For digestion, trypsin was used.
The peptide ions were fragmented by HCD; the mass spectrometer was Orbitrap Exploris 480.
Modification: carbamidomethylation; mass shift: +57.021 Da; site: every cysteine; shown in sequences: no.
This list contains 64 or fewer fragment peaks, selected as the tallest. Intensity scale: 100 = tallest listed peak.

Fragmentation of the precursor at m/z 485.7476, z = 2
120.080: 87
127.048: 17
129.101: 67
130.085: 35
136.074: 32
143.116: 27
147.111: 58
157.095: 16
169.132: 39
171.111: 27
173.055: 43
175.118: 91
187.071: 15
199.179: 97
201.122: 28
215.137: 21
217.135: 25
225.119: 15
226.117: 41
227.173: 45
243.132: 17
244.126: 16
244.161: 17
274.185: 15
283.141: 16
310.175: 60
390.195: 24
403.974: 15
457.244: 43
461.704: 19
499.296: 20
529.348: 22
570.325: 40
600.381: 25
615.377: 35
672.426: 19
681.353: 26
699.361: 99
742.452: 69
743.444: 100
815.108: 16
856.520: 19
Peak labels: y1 (147.111) | y2 (310.175) | y3 (457.244) | y4 (570.325) | y5 (699.361) | b2 (173.055) | y1-H2O (129.101) | y1-NH3 (130.085) | y5-H2O (681.353) | a3 (244.126) | Imm-F (120.080) | Imm-Y (136.074)
What it could be:
- DGVEIFYK (firm, 99%)
Chemical formula: C46H67N9O14
Theoretical neutral mass: 969.4807 Da
Matched intensity: 39%
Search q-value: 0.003
Observed mass: 969.481 Da